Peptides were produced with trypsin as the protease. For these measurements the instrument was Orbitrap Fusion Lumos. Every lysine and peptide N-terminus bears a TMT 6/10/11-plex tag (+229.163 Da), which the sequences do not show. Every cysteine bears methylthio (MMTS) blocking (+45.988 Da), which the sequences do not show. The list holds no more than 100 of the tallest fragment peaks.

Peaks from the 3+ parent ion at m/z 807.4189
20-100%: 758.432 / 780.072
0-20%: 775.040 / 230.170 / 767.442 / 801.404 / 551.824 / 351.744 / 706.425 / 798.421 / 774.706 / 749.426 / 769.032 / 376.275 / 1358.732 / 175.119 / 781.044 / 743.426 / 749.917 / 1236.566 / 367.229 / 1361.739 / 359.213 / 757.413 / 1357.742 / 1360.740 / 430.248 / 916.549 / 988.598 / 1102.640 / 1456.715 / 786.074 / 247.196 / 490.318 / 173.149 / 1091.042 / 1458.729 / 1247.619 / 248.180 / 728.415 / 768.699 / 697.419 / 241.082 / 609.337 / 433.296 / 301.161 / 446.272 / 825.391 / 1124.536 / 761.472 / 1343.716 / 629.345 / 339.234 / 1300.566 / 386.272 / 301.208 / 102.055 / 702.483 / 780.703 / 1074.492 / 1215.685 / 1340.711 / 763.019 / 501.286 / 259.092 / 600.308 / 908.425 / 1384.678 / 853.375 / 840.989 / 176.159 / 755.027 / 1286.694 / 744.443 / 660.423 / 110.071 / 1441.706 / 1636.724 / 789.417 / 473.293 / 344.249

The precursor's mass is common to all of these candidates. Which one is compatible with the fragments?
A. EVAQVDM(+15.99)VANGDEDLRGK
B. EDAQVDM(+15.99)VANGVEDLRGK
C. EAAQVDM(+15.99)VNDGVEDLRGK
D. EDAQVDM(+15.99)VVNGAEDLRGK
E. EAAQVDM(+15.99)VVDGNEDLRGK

The answer is C.

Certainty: confident
Peak annotations: 230.170 = cleaved tag, 551.824 = y8^2+, 351.744 = y4^2+, 376.275 = y1, 359.213 = b1, 757.413 = y12-CH4SO^2+, 430.248 = b2, 1102.640 = y8, 728.415 = b5, 609.337 = y9^2+, 433.296 = y2, 629.345 = b4, 102.055 = immonium E, 702.483 = y4, 501.286 = b3, 789.417 = y12^2+, 473.293 = a3